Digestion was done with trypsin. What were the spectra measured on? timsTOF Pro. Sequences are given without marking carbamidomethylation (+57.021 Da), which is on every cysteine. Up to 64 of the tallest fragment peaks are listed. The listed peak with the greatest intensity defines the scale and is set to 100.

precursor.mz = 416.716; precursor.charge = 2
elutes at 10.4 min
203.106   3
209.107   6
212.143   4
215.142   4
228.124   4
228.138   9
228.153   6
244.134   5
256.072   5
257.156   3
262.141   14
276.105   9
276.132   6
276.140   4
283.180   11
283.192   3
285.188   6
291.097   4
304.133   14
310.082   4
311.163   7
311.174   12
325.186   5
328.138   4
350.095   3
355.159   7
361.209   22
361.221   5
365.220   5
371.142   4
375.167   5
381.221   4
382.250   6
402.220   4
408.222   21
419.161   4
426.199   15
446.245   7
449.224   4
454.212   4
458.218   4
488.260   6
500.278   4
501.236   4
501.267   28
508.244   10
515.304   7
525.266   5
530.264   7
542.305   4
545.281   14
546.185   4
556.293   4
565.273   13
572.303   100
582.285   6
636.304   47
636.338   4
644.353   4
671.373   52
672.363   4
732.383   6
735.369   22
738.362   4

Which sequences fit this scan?
PVAGM(ox)VDK [99%]

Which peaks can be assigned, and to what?
262.14 = y2 | 304.13 = int. GM(ox)V | 325.19 = b4 | 361.21 = y3 | 408.22 = b5-64 | 419.16 = int. GM(ox)VD | 454.21 = b5-18 | 501.27 = y5-64 | 508.24 = y4 | 565.27 = y5 | 572.30 = y6-64 | 636.30 = y6 | 671.37 = y7-64 | 735.37 = y7

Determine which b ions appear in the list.
b4.

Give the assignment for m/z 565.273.
That peak, m/z 565.273, is y5: the last 5 residues (GMVDK), charge 1+.

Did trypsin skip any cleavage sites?
None were missed.